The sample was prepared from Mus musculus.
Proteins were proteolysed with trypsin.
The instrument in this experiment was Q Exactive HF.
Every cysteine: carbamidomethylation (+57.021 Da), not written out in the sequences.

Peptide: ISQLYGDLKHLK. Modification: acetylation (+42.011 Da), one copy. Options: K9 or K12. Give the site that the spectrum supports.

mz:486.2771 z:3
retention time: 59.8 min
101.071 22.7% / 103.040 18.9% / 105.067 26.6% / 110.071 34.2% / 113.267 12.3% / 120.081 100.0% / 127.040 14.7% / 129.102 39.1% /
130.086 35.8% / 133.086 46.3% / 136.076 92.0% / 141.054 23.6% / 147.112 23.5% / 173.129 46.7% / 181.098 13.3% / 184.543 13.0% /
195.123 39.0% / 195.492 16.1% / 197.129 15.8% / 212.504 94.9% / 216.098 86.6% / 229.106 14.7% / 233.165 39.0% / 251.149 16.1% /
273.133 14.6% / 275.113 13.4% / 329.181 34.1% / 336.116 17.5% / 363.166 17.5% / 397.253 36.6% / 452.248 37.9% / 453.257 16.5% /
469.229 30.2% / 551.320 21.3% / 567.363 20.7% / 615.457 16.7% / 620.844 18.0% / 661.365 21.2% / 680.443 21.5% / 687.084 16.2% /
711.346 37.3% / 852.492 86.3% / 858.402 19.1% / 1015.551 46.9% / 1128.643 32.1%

The site that agrees with y1 at 147.112 and y3 at 397.253 is K9 and not K12. The peptide is ISQLYGDLK(+42.01)HLK; the site is K9.

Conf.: very strong, 99%
Matched peaks: immonium Y 136.076, y7 852.492, y8 1015.551, a2 173.129, y1-H2O 129.102, y3 397.253, y1-NH3 130.086, immonium H 110.071, b3 329.181, y9 1128.643, y1 147.112, immonium Q 101.071, y5 680.443, y4 567.363, int. YGD 336.116